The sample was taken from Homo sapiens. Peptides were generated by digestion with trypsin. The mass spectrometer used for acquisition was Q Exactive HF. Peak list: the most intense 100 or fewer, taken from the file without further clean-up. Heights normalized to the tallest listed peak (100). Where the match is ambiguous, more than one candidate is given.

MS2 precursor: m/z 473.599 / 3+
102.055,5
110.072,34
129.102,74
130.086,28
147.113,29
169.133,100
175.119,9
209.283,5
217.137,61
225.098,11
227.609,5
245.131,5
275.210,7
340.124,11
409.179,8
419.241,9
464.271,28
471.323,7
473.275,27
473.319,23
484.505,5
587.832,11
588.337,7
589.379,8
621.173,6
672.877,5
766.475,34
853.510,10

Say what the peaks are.
129.102 -> y1-H2O; 217.137 -> a2; 110.072 -> immonium H; 766.475 -> y7; 147.113 -> y1; 130.086 -> y1-NH3; 587.832 -> y11++; 225.098 -> SH internal; 853.510 -> y8; 409.179 -> PSHS internal; 275.210 -> y2; 588.337 -> y11++ iso1; 471.323 -> y4; 245.131 -> b2

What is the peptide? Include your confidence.
LMPSHSPPTPVKK
Match probability: 99%

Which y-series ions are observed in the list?
y1, y2, y4, y7, y8 and y11.

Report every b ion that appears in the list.
b2.

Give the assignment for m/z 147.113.
mz=147.113; ion=y1; description=the last residue (K), charge 1+

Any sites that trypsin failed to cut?
1 skipped, after K12.